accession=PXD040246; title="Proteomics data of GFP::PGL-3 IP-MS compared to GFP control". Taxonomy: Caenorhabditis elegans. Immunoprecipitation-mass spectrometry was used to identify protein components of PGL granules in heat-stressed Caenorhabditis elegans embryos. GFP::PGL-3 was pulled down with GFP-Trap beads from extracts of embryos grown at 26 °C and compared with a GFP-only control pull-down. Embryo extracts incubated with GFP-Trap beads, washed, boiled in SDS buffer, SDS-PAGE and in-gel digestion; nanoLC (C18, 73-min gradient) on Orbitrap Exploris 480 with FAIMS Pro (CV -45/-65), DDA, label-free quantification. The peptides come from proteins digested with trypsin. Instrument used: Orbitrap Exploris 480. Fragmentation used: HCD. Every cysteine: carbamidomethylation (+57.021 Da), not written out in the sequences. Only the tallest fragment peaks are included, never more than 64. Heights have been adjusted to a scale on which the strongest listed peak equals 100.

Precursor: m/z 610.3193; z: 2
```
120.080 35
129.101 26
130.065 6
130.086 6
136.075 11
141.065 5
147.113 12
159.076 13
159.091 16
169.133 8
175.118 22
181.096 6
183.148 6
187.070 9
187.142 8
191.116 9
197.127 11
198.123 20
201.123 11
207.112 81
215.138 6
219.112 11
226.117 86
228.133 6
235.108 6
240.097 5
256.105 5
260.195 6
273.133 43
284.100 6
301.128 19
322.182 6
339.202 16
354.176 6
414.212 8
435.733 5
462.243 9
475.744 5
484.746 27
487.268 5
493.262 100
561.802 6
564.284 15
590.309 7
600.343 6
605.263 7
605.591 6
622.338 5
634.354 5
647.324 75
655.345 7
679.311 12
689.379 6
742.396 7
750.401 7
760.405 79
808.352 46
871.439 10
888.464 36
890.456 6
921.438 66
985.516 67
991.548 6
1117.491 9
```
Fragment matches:
- F immonium, 120.080
- W immonium, 159.091
- y1+, 175.118
- internal-PQ-CO, 198.123
- a2+, 207.112
- internal-PQ, 226.117
- b2+, 235.108
- internal-PQI, 339.202
- y7-H2O++, 435.733
- y3+, 462.243
- y8-NH3++, 484.746
- y8++, 493.262
- y4+, 590.309
- y5+, 647.324
- y6-H2O+, 742.396
- y6+, 760.405
- y7-NH3+, 871.439
- y7+, 888.464
- y8+, 985.516
Best hit: SFPQIGQTWR (90%)
Modified residues: none
Cleavages seen: 7 of 9
Protein match: NADP-dependent oxidoreductase domain-containing protein (CELE_K07C5.2, Q21274)
Protein positions: 290-299
Protein's organism: Caenorhabditis elegans
Residues whose order the peaks leave open: S1-F2, T8-W9